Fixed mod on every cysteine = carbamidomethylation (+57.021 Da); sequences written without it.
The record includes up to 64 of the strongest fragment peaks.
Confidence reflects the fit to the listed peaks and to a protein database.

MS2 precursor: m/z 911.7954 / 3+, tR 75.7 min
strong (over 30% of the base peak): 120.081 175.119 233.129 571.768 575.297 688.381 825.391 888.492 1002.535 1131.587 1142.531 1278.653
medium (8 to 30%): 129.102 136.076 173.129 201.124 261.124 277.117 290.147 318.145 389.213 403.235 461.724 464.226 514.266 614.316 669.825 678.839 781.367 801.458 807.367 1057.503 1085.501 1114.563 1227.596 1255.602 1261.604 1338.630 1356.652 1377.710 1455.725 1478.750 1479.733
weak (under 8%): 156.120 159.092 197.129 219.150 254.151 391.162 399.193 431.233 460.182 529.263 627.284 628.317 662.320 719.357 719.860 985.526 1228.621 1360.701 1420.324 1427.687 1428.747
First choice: YGSRYPTPYGITVFENSIIWVDR [high, 99%]
Molecular formula: C128H185N31O36; Monoisotopic mass: 2732.3599 Da; Precursor mass error: +1.7 ppm; Intensity explained: 88%; Protein match: Low-density lipoprotein receptor-related protein 2 (LRP2, P98164); Position in protein: 2273-2295; Species: Homo sapiens
Matched peaks: 1278.653 y10, 575.297 y4, 688.381 y5, 175.119 y1, 825.391 b7, 1142.531 b10, 1002.535 y8, 1131.587 y9, 120.081 imm F, 571.768 b10(2+), 233.129 internal-YP-CO, 888.492 y7, 136.076 imm Y, 389.213 y3, 669.825 b12-H2O(2+), 1377.710 y11, 318.145 internal-PYG, 801.458 y6, 1478.750 y12, 1085.501 b9, 173.129 internal-TV-CO, 514.266 internal-IWVD, 290.147 y2, 201.124 internal-TV, 807.367 b7-H2O, 1261.604 y10-NH3, 1114.563 y9-NH3, 678.839 b12(2+), 1255.602 b11, 464.226 b4, 461.724 b8(2+), 1338.630 b12-H2O, 1356.652 b12, 261.124 internal-YP, 277.117 internal-FE, 1455.725 b13, 719.860 b13-NH3(2+), 719.357 b13-H2O(2+), 627.284 b5, 1360.701 y11-NH3, 985.526 y8-NH3, 159.092 imm W, 391.162 internal-FEN, 628.317 b11(2+)

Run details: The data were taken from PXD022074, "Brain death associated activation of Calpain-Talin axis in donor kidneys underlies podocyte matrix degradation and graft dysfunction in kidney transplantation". The sample was sourced from Homo sapiens. Recorded for this sample: run type: fraction series; material: kidney cortex biopsy, pooled; fraction: gel slice 01. Peptides were generated by digestion with trypsin. The instrument was Q Exactive HF.